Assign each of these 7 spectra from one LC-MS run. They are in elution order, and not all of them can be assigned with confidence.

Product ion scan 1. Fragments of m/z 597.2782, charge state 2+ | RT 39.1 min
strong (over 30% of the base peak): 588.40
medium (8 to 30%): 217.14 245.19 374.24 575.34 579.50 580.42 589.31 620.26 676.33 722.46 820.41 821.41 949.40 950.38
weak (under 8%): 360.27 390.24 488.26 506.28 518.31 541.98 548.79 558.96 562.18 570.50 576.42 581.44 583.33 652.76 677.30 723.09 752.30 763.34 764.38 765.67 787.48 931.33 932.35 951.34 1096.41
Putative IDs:
1. PFEGSTSQGGAR - secure, 99%
Fragment ions: a2 (217.14) | b2 (245.19) | y4 (360.27) | b3 (374.24) | y5 (488.26) | b5 (518.31) | y11++ (548.79) | y6 (575.34) | y6 iso1 (576.42) | prec-H2O++ (588.40) | y7 (676.33) | y7 iso1 (677.30) | y8 (763.34) | y8 iso1 (764.38) | y9 (820.41) | y9 iso1 (821.41) | y10 (949.40) | y10 iso1 (950.38) | y11 (1096.41)

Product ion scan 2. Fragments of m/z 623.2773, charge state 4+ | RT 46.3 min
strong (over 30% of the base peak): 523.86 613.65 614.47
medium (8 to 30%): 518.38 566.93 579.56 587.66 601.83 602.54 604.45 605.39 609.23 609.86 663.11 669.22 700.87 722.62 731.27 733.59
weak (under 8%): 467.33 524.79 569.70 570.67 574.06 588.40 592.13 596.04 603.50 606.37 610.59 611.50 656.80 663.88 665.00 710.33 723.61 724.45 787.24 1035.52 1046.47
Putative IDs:
1. EEIITTDDEDTSNNNSVSGSHPK selected as M+1 - favoured, 80%
Fragment ions: b4-H2O (467.33) | b9++ (523.86) | y17+++ (601.83) | y12-H2O++ (605.39) | y13++ (665.00) | y19+++ or b6-H2O (669.22) | y14++ (722.62) | b9 (1046.47)

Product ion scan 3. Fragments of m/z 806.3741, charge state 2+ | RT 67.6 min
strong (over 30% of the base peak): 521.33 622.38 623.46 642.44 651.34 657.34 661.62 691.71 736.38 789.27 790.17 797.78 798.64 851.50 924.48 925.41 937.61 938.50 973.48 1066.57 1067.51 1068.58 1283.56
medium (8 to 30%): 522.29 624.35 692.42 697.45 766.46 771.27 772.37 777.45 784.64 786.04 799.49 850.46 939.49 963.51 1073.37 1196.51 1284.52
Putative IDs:
1. ETVSEESDITC(pam)LSK - uncertain, 40%
Fragment ions: y4 (521.33) | y5 (622.38) | b6-H2O (657.34) | y12++ (691.71) | prec-H2O++ (797.78) | y7 (850.46) | y8 (937.61) | y9 (1066.57) | b10-H2O (1073.37)

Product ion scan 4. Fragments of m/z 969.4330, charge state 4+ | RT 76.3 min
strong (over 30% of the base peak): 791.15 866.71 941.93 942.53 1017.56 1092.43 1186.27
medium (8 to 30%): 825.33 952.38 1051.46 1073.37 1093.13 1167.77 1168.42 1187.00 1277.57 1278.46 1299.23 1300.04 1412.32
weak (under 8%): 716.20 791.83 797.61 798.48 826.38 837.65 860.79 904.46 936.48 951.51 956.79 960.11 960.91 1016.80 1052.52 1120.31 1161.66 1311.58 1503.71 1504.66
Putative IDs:
1. MSDSQGMNKNGSNVDQPGADEEDIVNPWEVSTHSAK selected as M+1 - uncertain, 40%
Fragment ions: y14++ (791.83) | b20++ (1017.56) | b21-H2O++ or b21-NH3++ (1073.37)

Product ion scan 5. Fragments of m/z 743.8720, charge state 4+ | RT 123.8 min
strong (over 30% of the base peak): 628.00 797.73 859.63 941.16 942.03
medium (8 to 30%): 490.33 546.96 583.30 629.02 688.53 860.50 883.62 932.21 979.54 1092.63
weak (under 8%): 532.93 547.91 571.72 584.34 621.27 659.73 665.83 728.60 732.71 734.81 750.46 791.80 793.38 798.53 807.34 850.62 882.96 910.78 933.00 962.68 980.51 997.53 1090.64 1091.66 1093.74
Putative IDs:
1. KDPEIPLGELYNN(deam)IYIHPDPDYTVR - uncertain, 40%
2. KDPEIPLGELYN(deam)NIYIHPDPDYTVR - uncertain, 40%
Fragment ions for the first candidate: b9++ (490.33) | b10++ (546.96) | b5 (583.30) | b5 iso1 (584.34) | y15+++ (628.00) | y11++ (688.53) | y6 (750.46) | y20+++ (797.73) | y14++ (859.63) | y15-H2O++ (932.21) | y15++ (941.16) | b9 (979.54) | b9 iso1 (980.51) | y18++ (1090.64) | b10 (1092.63) | b10 iso1 (1093.74)

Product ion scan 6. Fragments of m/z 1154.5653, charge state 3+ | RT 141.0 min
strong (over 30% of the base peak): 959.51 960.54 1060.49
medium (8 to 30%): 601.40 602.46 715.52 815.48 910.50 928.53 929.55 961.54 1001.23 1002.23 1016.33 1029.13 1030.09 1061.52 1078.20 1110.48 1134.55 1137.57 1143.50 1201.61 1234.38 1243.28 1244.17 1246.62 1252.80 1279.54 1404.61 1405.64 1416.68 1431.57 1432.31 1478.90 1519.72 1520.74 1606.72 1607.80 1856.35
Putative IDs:
1. IDKDQSGAISASELQQALSN(deam)GTWTPFNPETVR - favoured, 80%
Fragment ions: y5 (601.40) | y5 iso1 (602.46) | y6 (715.52) | b8 (815.48) | b9-H2O (910.50) | b9 or b18++ (928.53) | y8 (959.51) | y8 iso1 (960.54) | y9 (1060.49) | y9 iso1 (1061.52) | b23++ (1201.61) | b24-H2O++ (1243.28) | y10 (1246.62) | y12 (1404.61) | b27++ or y27++ (1431.57) | y13 (1519.72) | y13 iso1 (1520.74) | y14 (1606.72) | y14 iso1 (1607.80)

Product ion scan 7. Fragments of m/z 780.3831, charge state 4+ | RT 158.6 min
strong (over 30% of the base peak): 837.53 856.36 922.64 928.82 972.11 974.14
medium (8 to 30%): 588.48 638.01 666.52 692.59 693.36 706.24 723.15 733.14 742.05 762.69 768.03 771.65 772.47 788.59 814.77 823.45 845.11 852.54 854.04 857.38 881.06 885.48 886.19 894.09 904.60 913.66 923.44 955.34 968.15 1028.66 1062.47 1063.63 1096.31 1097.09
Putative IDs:
1. SELGGKFEDVIVGLMMTEAEYDASELKR selected as M+1 - probable, 90%
Fragment ions: b11++ (588.48) | b12++ (638.01) | b13++ (666.52) | b14++ (723.15) | b15++ (788.59) | y14++ (837.53) | b16++ (854.04) | y15++ (894.09) | b17++ (904.60) | y16++ (922.64) | y17++ (972.11) | y18++ (1028.66) | b10 (1062.47)

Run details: Sample: Magallana gigas. Protease for the digest: trypsin. Fragmentation by CID. Expect fragment mass errors of up to 0.5 m/z.